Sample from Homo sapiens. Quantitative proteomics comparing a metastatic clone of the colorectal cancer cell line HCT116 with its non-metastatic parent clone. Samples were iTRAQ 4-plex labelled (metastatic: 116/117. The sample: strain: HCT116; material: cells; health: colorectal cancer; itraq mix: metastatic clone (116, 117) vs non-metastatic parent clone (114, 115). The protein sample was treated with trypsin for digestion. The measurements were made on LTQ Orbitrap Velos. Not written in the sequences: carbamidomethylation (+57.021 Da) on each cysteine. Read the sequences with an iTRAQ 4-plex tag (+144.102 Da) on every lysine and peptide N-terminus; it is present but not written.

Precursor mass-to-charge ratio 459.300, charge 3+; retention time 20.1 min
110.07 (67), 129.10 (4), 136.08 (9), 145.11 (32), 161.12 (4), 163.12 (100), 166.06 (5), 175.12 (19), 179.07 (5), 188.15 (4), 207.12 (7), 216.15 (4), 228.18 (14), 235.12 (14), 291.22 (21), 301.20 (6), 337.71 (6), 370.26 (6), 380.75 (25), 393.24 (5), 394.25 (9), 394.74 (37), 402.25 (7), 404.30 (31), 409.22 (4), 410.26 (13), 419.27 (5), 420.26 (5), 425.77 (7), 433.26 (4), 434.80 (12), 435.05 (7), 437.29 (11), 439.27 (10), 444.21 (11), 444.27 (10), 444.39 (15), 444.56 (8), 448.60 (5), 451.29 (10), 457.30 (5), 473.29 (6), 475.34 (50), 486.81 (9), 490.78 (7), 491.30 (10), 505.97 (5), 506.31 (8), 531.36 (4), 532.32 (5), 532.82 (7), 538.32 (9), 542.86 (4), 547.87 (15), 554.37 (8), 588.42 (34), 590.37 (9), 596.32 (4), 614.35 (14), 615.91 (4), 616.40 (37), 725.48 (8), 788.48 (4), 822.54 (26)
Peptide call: HKPHLALK (0.99)
Modifications: only the fixed ones
Calculated monoisotopic mass: 1374.8825 Da
Intensity explained: 37%
Source protein: Nucleolus and neural progenitor protein (NEPRO, Q6NW34)
Location: 79-86
Taxon: Homo sapiens
Precursor neutral mass: 1374.878 Da
Labelled peaks: H immonium 110.07; y1 291.22; b4²⁺ 394.74; y2 404.30; b5²⁺ 451.29; y3 475.34; b6²⁺ 486.81; y7²⁺ 547.87; b2 554.37; y4 588.42; y5 725.48; b4 788.48; y6 822.54